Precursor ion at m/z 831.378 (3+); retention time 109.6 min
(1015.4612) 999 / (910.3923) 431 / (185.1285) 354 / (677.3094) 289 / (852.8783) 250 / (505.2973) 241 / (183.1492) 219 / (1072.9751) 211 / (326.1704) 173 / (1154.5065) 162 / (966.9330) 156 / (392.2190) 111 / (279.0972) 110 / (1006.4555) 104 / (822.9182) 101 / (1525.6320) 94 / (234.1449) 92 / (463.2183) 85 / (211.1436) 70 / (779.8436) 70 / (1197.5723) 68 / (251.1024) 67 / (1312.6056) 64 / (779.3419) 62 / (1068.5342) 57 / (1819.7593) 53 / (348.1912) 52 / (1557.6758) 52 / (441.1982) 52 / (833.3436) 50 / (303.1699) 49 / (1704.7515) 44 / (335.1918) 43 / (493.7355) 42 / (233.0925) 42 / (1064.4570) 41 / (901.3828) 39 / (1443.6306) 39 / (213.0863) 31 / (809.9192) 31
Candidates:
1. ALYDPIDFNMDEYREDIGTSK - 99%
Elemental formula: C109H162N26O39S | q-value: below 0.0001 | Source protein: Peptidase M20 dimerisation domain-containing protein (NEMVEDRAFT_v1g183701, A7RZC0) | Location: 277-297 | Taxon: Nematostella vectensis
Explained peaks:
- internal-PI-CO, 183.1492
- b2, 185.1285
- internal-PI, 211.1436
- internal-DP, 213.0863
- y2, 234.1449
- internal-YD-CO, 251.1024
- internal-YD, 279.0972
- internal-DPI, 326.1704
- y3, 335.1918
- b3, 348.1912
- internal-DPID, 441.1982
- b4, 463.2183
- y5, 505.2973
- y13^2, 779.3419
- y13^2+i, 779.8436
- y14^2, 852.8783
- y15-H2O^2, 901.3828
- y15^2, 910.3923
- y16^2, 966.9330
- y17-H2O^2, 1006.4555
- y17^2, 1015.4612
- y18-NH3^2, 1064.4570
- y9, 1068.5342
- y18^2, 1072.9751
- y19^2, 1154.5065
- y10, 1197.5723
- y11, 1312.6056
- y12, 1443.6306
- y13, 1557.6758
- y14, 1704.7515

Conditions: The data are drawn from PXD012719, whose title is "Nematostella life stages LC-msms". The sample analysed here came from Nematostella vectensis. Digestion enzyme: trypsin. Instrument and fragmentation method: Q Exactive, HCD.